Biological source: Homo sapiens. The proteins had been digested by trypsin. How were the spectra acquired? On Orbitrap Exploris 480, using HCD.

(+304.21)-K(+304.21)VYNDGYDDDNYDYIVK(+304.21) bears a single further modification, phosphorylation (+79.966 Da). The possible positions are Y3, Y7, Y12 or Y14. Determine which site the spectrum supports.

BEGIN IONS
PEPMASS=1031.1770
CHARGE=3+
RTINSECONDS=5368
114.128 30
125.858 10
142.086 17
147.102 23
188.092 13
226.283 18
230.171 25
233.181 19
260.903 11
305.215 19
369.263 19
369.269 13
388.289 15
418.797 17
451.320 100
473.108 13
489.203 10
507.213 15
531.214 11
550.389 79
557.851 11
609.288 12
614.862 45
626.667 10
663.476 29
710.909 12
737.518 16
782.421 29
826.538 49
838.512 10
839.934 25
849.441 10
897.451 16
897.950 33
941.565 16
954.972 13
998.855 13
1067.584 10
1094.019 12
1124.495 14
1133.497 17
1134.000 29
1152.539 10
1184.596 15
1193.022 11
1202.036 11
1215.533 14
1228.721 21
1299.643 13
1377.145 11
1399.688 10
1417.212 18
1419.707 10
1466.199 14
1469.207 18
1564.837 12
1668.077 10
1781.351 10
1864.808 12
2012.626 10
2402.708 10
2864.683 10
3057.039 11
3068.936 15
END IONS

The site is Y12, and the peptide is written (+304.21)-K(+304.21)VYNDGYDDDNY(+79.97)DYIVK(+304.21). y4 at 826.538, y5 at 941.565 and b13²⁺ at 1133.497 can be matched with the modification on Y12, but not with it on Y14. Ion evidence (b8²⁺ at 782.421, b9²⁺ at 839.934 and b10²⁺ at 897.451) fits Y12, not Y7. What is seen for b5²⁺ at 614.862, b8²⁺ at 782.421 and b9²⁺ at 839.934 fits Y12 and does not fit Y3.

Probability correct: 99%
Fragment matches: intact tag (305.215) | b1²⁺ (369.263) | b2²⁺ (418.797) | y1 (451.320) | internal DNY(+79.97) (473.108) | y2 (550.389) | b5²⁺ (614.862) | y3 (663.476) | b1 (737.518) | b8²⁺ (782.421) | y4 (826.538) | b9²⁺ (839.934) | b10²⁺ (897.451) | b10²⁺ M+1 (897.950) | y5 (941.565) | b13-H2O²⁺ (1124.495) | b13²⁺ (1133.497) | b13²⁺ M+1 (1134.000) | y6 (1184.596) | b5 (1228.721)